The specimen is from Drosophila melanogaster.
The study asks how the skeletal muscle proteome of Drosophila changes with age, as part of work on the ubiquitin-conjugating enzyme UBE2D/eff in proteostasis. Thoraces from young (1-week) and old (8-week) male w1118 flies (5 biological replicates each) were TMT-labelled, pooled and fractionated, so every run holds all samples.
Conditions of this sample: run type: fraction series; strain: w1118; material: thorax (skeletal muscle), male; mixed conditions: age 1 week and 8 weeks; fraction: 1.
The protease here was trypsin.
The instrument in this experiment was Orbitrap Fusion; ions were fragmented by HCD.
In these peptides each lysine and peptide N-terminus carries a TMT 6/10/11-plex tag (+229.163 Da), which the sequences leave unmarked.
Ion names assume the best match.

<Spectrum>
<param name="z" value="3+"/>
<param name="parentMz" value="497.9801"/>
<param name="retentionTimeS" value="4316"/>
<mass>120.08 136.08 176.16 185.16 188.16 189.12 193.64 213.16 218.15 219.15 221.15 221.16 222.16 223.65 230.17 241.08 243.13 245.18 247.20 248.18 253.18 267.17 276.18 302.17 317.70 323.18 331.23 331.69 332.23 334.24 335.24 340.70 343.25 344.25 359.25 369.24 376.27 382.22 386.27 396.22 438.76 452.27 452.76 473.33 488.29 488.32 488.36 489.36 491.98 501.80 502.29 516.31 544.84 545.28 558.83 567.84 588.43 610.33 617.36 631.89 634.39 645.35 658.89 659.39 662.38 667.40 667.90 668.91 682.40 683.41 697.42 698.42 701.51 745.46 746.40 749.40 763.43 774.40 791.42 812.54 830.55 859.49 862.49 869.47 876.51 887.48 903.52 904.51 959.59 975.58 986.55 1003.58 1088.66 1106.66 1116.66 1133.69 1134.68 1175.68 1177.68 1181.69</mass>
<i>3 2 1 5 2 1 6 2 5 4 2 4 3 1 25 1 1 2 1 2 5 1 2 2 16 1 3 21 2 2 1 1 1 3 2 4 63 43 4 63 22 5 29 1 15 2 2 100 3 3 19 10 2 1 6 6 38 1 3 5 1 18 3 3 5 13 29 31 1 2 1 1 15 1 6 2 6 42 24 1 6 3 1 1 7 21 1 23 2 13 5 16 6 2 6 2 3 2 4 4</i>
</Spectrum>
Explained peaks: 376.27 -> y1+ +K; 489.36 -> y2+ +L; 245.18 -> y2++; 588.43 -> y3+ +V; 701.51 -> y4+ +L; 830.55 -> y5+ +E; 959.59 -> y6+ +E; 1106.66 -> y7+ +F; 386.27 -> b1+ +R; 193.64 -> b1++; 267.17 -> b2++ +F; 662.38 -> b3+ +E; 331.69 -> b3++; 791.42 -> b4+ +E; 396.22 -> b4++; 904.51 -> b5+ +L; 452.76 -> b5++; 1003.58 -> b6+ +V; 502.29 -> b6++; 1116.66 -> b7+ +L; 558.83 -> b7++; 359.25 -> y1-NH3+; 812.54 -> y5-H2O+; 516.31 -> b2-NH3+; 645.35 -> b3-NH3+; 323.18 -> b3-NH3++; 774.40 -> b4-NH3+; 887.48 -> b5-NH3+; 986.55 -> b6-NH3+; 634.39 -> a3+; 763.43 -> a4+; 876.51 -> a5+; 975.58 -> a6+; 1088.66 -> a7+; 491.98 -> prec-H2O+++; 185.16 -> internal-LV-CO; 213.16 -> internal-LV; 243.13 -> internal-EL; 120.08 -> imm F; 230.17 -> cleaved tag
Possible sequences:
* RFEELVLK 99%
Modified residues: only the fixed ones | Formula: C64[13C]8H120N14[15N]2O17 | Mass error: -2.8 ppm | Bond coverage: 7 of 7 | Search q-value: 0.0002 | Measured neutral mass: 1490.918 Da | Residues the ladder does not order: none